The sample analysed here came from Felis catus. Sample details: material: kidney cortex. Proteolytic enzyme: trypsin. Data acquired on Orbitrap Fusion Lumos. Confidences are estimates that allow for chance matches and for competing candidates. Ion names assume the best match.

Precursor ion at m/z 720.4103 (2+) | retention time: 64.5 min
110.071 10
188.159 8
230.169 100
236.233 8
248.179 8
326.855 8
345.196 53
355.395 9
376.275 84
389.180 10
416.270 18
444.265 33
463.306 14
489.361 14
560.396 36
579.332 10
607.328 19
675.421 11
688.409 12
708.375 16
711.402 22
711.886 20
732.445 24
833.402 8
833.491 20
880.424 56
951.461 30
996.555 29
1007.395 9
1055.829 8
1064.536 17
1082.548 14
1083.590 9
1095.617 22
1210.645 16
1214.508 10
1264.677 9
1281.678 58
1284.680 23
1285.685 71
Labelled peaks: 230.169 [intact tag], 345.196 [b_1], 376.275 [y_1], 416.270 [a_2], 444.265 [b_2], 489.361 [y_2], 560.396 [y_3], 579.332 [a_3], 607.328 [b_3], 675.421 [y_4], 708.375 [b_4], 711.402 [p-H2O^2+], 732.445 [y_5], 833.491 [y_6], 880.424 [b_6], 951.461 [b_7], 996.555 [y_7], 1064.536 [b_8], 1095.617 [y_8]
Peptide call: (tmt)-DVYTGDALK(tmt)
Estimated probability: 99%
Other possibilities: none
Mods: a TMT 6/10/11-plex tag on the N-terminus and a TMT 6/10/11-plex tag on K9 | Formula: C59[13C]8H108N12[15N]2O20 | Calculated monoisotopic mass: 1438.8073 Da | Explained intensity: 64% | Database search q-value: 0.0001 | Measured neutral mass: 1438.806 Da | Order taken from the database: none